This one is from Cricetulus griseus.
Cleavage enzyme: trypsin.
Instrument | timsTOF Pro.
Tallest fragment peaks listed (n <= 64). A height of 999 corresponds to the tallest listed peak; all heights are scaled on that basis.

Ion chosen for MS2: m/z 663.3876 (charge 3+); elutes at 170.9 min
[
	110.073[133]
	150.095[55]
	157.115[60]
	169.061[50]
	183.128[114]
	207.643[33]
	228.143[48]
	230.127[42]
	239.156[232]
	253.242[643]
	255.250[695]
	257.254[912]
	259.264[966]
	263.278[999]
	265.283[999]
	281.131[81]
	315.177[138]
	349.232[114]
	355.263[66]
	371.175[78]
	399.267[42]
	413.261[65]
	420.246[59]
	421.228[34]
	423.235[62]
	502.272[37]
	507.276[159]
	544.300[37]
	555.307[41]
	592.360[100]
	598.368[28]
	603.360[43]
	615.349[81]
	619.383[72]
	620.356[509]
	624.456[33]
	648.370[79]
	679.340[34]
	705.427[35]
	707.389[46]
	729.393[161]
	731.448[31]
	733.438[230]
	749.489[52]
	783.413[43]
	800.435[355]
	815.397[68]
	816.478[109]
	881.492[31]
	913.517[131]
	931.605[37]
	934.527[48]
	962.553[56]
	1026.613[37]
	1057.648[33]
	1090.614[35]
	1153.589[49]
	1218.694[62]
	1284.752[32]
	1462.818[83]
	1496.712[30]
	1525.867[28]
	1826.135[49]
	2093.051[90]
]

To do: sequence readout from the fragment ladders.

Neutral mass 1987.141 Da (precursor m/z 663.3876, 3+).

Starting from water plus a proton (19.018), the y series reads from the C-terminus:
y(n) 502.272: +483.254 = residues not identified by this step
y(n) 615.349: +113.077 = L/I
y(n) 729.393: +114.044 = N
y(n) 800.435: +71.042 = A
y(n) 913.517: +113.082 = L/I
y(n) 1026.613: +113.096 = L/I
MH+ exceeds the last y ion by 961.54, corresponding to residues not identified by this step

b series, N-terminal residue first, counted from a proton (1.007):
b1 420.246: +419.239 = D with the terminal +304.21
b2 507.276: +87.030 = S
b3 620.356: +113.080 = L/I
b4 733.438: +113.082 = L/I
b6 962.553: +229.115 = a gap that fits Q + T (order open)

Partial sequence: [+304.2071]-DSLL(229.115 Da)LLANL(483.254 Da). Leu and Ile weigh the same, so both are written L.

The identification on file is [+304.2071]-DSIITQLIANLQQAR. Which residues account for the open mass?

Gap 229.115 -> TQ (229.106)
Gap 483.254 -> QQAR (483.255)
The peptide's calculated mass is 1987.139 Da.

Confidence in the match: high, 99%
Ion assignments:
y2-H2O 228.14
b1 420.25
y4 502.27
b2 507.28
a3 592.36
y5 615.35
b3 620.36
y6 729.39
b4 733.44
y7-NH3 783.41
y7 800.44
b5-H2O 816.48
y8 913.52
b6 962.55
y9 1026.61